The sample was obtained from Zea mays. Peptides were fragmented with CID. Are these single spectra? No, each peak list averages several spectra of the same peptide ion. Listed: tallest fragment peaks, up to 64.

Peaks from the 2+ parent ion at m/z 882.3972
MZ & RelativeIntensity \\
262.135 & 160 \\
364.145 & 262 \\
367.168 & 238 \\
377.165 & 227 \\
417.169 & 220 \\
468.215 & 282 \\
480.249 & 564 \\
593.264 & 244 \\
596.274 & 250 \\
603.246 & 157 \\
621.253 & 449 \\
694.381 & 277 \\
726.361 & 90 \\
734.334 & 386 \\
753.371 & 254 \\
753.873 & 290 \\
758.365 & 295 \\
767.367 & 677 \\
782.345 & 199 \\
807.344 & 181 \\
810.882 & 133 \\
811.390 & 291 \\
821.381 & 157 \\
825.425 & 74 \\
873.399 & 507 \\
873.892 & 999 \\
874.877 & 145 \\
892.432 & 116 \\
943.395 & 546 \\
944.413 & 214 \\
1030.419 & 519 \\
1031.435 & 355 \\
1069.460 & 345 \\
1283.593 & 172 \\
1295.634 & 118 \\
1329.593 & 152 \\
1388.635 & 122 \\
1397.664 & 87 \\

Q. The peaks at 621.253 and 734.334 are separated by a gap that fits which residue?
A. The peaks are 113.081 apart, matching leucine or isoleucine (L/I) with residue mass 113.084.

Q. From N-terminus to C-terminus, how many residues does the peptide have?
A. Length: 15 residues.

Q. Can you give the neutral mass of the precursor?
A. Computed: 1762.780 Da. Method: (m/z − 1.00728) × 2.

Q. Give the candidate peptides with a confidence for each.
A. EAYAWLSHNTDVDDK [99%]

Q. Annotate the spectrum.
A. 262.14 y2 +DK; 377.17 y3 +D; 943.40 y8; 1030.42 y9 +S; 1329.59 y11 +WL; 782.35 y13^2 +YA; 364.15 b3 +EAY; 621.25 b5 +AW; 734.33 b6 +L; 821.38 b7 +S; 417.17 b4-18; 603.25 b5-18; 593.26 a5; 873.40 p-18^2; 873.89 p-17^2; 944.41 y8 isotope; 1031.44 y9 isotope

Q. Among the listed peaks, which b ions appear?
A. b3, b5, b6 and b7.

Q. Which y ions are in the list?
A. y2, y3, y8, y9, y11 and y13.

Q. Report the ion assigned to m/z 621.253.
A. m/z 621.253 is assigned as b5, that is, the first 5 residues (EAYAW), charge 1+.